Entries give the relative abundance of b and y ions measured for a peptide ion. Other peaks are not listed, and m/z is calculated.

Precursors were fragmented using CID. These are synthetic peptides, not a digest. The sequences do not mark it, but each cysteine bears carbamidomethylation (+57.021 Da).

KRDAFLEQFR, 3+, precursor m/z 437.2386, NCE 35
143.1053	1	b2++
175.1190	11	y1
200.6188	2	b3++
225.6266	1	y3++
236.1373	1	b4++
285.2033	2	b2
290.1479	2	y4++
309.6715	16	b5++
322.1874	22	y2
346.6899	14	y5++
366.2136	28	b6++
400.2303	9	b3
420.2242	3	y6++
450.2459	57	y3
455.7427	1	y7++
471.2674	7	b4
494.7642	6	b8++
513.2562	1	y8++
568.2984	3	b9++
579.2885	100	y4
591.3067	6	y9++
618.3358	18	b5
692.3726	23	y5
731.4199	8	b6
839.4410	1	y6
860.4625	2	b7
910.4781	1	y7
988.5211	1	b8
1025.5051	1	y8

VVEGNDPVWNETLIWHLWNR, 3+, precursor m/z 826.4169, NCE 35
238.1242	1	y3++
289.1619	1	y2
328.1867	2	b3
363.1957	1	y5++
385.2082	1	b4
456.2354	1	y6++
475.2412	2	y3
499.2511	1	b5
512.7774	2	y7++
569.3195	1	y8++
588.3253	2	y4
614.2780	4	b6
684.3646	1	y10++
711.3308	1	b7
725.3842	3	y5
741.3860	9	y11++
810.3992	1	b8
834.4257	6	y12++
883.9599	3	y13++
911.4635	4	y6
932.4863	74	y14++
945.4626	1	b16++
989.9998	18	y15++
996.4785	1	b9
1002.0047	1	b17++
1024.5475	2	y7
1047.0212	12	y16++
1075.5320	48	y17++
1095.0443	1	b18++
1110.5215	1	b10
1137.6316	1	y8
1140.0532	100	y18++
1189.5874	3	y19++
1238.6793	1	y9
1239.5641	1	b11
1340.6117	1	b12
1367.7219	1	y10
1453.6958	1	b13
1481.7648	1	y11
1667.8441	1	y12
1863.9653	1	y14

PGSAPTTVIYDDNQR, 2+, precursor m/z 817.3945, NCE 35
242.1135	3	b3
303.1775	1	y2
313.1506	9	b4
410.2034	2	b5
417.2205	17	y3
462.2145	1	y7++
511.2511	3	b6
532.2474	32	y4
562.2725	1	y9++
612.2988	3	b7
647.2744	15	y5
661.3228	12	y11++
696.8413	5	y12++
711.3672	13	b8
740.3574	1	y13++
768.8681	2	y14++
810.3376	38	y6
824.4512	1	b9
923.4218	76	y7
987.5146	6	b10
1022.4902	24	y8
1102.5415	18	b11
1123.5378	20	y9
1217.5685	14	b12
1224.5854	9	y10
1321.6383	100	y11
1331.6113	1	b13
1392.6754	4	y12
1459.6699	1	b14
1479.7074	2	y13
1536.7289	1	y14

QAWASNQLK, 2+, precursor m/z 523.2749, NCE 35
147.1128	1	y1
200.1030	10	b2
260.1969	9	y2
295.1689	1	y5++
330.6874	2	y6++
386.1823	15	b3
388.2554	6	y3
423.7271	54	y7++
457.2194	9	b4
459.2456	3	y8++
502.2984	36	y4
544.2514	5	b5
589.3304	100	y5
658.2944	3	b6
660.3675	74	y6
786.3529	4	b7
846.4468	51	y7
899.4370	11	b8
917.4839	3	y8